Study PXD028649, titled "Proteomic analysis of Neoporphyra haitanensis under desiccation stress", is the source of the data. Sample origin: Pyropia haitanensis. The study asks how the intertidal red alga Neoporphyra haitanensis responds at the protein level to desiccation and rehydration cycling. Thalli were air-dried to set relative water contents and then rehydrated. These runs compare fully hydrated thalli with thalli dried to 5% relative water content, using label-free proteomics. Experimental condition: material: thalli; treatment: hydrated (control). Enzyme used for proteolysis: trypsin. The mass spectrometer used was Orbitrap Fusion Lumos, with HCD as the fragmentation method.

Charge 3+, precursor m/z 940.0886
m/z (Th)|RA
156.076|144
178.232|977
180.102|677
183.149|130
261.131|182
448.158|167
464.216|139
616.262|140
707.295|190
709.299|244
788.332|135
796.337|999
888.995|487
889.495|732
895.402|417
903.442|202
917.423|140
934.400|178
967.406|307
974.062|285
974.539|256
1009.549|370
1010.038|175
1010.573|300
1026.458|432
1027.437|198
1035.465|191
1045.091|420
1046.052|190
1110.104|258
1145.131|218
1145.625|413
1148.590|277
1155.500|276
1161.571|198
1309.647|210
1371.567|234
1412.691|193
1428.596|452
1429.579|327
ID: LM[Oxidation]NSDFKDPLNVGSEEMVSMNDMAK 90%
Modified residues: oxidation on M2 | Calculated monoisotopic mass: 2817.2329 Da | Error: +3.9 ppm | Bonds covered: 10 of 24 | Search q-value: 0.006 | Source protein: Uncharacterized protein (I4F81_004371, A0ACC3BVT1)
Explained peaks: b2 at 261.131; y4 at 464.216; y6 at 709.299; y7 at 796.337; y8 at 895.402; y17-H2O++ at 917.423; parent-NH3+++ at 934.400; b8 at 967.406; y9 at 1026.458; y10 at 1155.500; y12 at 1371.567; y13 at 1428.596